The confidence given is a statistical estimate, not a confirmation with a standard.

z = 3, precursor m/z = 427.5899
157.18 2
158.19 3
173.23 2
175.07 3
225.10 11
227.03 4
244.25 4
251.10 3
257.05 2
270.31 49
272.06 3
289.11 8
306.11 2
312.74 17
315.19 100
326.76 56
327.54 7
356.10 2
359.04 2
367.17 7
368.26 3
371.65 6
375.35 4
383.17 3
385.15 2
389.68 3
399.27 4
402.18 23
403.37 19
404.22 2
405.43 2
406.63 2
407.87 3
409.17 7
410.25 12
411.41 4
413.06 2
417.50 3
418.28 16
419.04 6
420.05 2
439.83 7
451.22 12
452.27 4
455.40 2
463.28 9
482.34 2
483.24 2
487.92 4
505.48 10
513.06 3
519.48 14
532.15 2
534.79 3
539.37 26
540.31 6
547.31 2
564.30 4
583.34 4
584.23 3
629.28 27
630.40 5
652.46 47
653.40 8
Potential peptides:
* IRIGVLPEPMR - almost certain, 99%
Mods: none | Error: +3.4 ppm | Bond coverage: 3 of 10 | Neutral mass: 1279.748 Da
Ion assignments:
ion	m/z
y1+	175.07
b5++ or b2+	270.31
y5++	315.19
b6++	326.76
b5+	539.37
b5+ 13C	540.31
y5+	629.28
y5+ 13C	630.40
b6+	652.46
b6+ 13C	653.40

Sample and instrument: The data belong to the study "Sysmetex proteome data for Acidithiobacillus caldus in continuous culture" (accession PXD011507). The material is from Acidithiobacillus caldus. Recorded for this sample: strain: DSM 8584; genome: GCF_000175575.2; setting: axenic continuous culture, 38 °C; medium: Mackintosh basal salt medium with 5 mM potassium tetrathionate, pH 2.0. The proteins had been digested by trypsin. The mass spectrometer used was LTQ Orbitrap Elite, with CID as the fragmentation method. Fragment m/z values are accurate only to about 0.5.